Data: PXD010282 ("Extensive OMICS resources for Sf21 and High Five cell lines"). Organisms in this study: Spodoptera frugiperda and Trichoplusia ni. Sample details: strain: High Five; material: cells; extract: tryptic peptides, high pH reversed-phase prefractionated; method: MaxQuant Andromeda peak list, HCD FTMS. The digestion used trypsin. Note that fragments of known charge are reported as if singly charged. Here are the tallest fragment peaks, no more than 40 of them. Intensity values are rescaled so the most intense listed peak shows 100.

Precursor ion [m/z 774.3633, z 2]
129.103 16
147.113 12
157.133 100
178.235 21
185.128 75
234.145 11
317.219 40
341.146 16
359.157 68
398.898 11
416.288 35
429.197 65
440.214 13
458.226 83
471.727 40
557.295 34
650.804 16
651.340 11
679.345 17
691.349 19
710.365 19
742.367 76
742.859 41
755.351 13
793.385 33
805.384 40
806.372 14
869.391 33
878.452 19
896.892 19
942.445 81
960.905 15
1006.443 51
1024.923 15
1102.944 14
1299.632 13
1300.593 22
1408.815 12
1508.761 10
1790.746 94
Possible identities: {"AIEDIHNLM[Oxidation]NM[Oxidation]SK": "secure"}
Chemical formula: C63H106N18O23S2
Calculated monoisotopic mass: 1546.7120 Da
Error: +0.1 ppm
Order not shown by the fragments: A1-I2, E3-D4, L8-M11
Fragment assignments:
147.113,y1
234.145,y2
755.351,y6
869.391,y7
1006.443,y8
185.128,b2
429.197,b4
679.345,b6
793.385,b7
129.103,y1-H2O
691.349,y6-CH4SO
805.384,y7-CH4SO
942.445,y8-CH4SO
157.133,a2
742.367,precursor-CH4SO²⁺